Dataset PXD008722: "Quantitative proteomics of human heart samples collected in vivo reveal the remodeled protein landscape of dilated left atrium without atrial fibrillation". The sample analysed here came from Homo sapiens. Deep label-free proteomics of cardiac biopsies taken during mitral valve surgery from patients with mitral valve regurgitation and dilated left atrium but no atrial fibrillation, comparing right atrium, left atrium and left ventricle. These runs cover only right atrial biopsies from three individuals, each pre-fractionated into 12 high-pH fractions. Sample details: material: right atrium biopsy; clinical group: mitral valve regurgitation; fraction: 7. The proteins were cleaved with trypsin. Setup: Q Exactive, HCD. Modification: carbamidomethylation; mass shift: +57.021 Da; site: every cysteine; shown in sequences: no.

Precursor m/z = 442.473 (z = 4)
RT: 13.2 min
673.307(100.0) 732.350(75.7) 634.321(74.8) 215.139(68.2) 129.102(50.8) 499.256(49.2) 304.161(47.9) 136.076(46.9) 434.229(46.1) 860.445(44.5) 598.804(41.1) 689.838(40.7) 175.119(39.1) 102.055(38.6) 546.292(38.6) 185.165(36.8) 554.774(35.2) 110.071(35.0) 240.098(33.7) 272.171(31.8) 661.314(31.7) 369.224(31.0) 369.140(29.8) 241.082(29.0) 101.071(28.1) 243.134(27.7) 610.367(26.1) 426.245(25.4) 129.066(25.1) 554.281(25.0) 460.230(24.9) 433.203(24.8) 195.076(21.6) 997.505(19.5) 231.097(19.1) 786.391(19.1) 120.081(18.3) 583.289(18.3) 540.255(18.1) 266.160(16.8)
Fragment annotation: y1 = 175.119, y2 = 304.161, y3 = 433.203, y4 = 546.292, y5 = 661.314, y6 = 732.350, y7 = 860.445, y8 = 997.505, y8++ = 499.256, y10++ = 598.804, y11++ = 634.321, b2 = 243.134, y9-H2O++ = 554.281, y9-NH3++ = 554.774, y12-NH3++ = 689.838, a2 = 215.139, internal HK = 266.160, imm Q = 101.071, imm E = 102.055, imm H = 110.071
Suggested sequence: LEEQAAQHKADIEER
Certainty: 99%
Mods: none | Chemical formula: C73H119N23O28 | Calculated monoisotopic mass: 1765.8595 Da | Share of listed intensity explained: 55% | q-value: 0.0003 | Protein's organism: Homo sapiens | Observed mass: 1765.863 Da | Residues whose order the peaks leave open: L1-E2, E3-Q4, A6-Q7